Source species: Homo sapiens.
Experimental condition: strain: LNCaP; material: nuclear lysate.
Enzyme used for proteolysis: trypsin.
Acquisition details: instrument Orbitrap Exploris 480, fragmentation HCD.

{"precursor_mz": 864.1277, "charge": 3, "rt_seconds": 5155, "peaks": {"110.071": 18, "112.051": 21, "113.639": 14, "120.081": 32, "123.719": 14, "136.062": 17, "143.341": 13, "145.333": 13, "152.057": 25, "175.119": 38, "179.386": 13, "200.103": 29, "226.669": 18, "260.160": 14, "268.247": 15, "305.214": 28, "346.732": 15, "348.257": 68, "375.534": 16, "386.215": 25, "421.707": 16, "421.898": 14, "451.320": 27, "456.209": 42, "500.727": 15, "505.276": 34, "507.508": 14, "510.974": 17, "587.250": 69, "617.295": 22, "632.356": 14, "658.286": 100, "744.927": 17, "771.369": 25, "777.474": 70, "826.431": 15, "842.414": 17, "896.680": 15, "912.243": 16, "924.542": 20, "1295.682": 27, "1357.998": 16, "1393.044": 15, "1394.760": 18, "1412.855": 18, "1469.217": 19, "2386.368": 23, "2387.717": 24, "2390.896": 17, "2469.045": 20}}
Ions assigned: 658.286: b3 | 777.474: y7 | 587.250: b2 | 456.209: b1 | 175.119: y1 | 120.081: imm(F) | 305.214: intact tag | 771.369: b4 | 924.542: y8 | 1394.760: y12 | 110.071: imm(H) | 842.414: b5
Candidate peptides:
1. [TMTpro]-C[Trioxidation]MALAQLLVEQNFPAIAIHR	90%
Molecular formula: C108[13C]7H189N29[15N]2O32S2
Calculated monoisotopic mass: 2589.3732 Da
Precursor mass error: -4.6 ppm
Bonds covered: 9 of 19
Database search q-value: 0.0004
Protein: ATP-dependent RNA helicase DDX39A (DDX39A, O00148)
Residues: 299-318
Neutral mass: 2589.361 Da
Residues the ladder does not order: Q6-L8, V9-N12, P14-H19